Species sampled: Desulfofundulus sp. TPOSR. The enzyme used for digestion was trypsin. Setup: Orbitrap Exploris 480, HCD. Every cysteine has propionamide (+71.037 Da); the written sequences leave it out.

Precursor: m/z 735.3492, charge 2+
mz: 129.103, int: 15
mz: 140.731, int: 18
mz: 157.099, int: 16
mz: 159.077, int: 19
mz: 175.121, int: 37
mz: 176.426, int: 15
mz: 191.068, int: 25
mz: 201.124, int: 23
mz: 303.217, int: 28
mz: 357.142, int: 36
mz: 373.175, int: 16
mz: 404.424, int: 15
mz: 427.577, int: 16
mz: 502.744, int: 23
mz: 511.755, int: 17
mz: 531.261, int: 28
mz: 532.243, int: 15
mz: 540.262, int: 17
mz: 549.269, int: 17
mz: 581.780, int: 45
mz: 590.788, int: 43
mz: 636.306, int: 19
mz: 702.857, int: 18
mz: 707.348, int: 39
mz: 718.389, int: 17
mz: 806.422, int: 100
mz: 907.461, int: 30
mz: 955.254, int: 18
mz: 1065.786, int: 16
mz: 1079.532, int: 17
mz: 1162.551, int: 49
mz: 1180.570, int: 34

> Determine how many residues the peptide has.
It has 16 residues.

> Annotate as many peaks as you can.
m/z 191.07: y2
m/z 159.08: b2
m/z 636.31: b7
m/z 707.35: b8
m/z 806.42: b9
m/z 907.46: b10
m/z 1079.53: b12
m/z 540.26: b12²⁺
m/z 1180.57: b13
m/z 590.79: b13²⁺
m/z 373.18: y4-H2O
m/z 531.26: b12-H2O²⁺
m/z 1162.55: b13-H2O
m/z 581.78: b13-H2O²⁺
m/z 129.10: internal-VG-CO
m/z 157.10: internal-VG
m/z 201.12: internal-VT

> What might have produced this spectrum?
#1 GTPTHAAAVTGDTVGD: 99%

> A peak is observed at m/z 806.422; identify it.
That peak, m/z 806.422, is b9: the first 9 residues (GTPTHAAAV), charge 1+.